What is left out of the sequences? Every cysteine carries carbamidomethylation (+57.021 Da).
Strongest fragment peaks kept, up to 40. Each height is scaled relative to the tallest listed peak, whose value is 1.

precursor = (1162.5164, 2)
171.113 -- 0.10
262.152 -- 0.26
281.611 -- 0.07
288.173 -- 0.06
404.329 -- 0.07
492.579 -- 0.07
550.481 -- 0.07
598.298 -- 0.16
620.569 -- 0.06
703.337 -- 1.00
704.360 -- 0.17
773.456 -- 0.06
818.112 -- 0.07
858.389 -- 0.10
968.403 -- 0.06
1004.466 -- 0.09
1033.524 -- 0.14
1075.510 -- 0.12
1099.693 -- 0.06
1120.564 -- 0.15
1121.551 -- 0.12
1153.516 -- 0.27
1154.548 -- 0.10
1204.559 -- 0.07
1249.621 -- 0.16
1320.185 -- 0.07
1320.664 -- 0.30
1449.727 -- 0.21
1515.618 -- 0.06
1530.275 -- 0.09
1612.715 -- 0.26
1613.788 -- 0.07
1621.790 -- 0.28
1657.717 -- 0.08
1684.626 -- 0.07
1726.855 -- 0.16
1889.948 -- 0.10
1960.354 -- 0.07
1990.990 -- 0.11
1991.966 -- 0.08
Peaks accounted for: 262.152 (y2), 703.337 (y7), 1612.715 (y16), 171.113 (b1), 1153.516 (parent-H2O²⁺)
Peptide candidates:
#1 [+42.0106]-KYTYNYEAESSSGVPGTADSR (90%)
Theoretical neutral mass: 2323.0240 Da | Intensity explained: 33% | Bonds covered: 4 of 20 | Protein match: Apolipoprotein B-100 (APOB, P04114) | Taxon: Homo sapiens | Observed mass: 2323.018 Da | Order not fixed by the main ion series: Y2-N5, Y6-V14, P15-D19, S20-R21

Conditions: The sample is from Homo sapiens. Enzyme: trypsin. The technique used to fragment the peptides was HCD.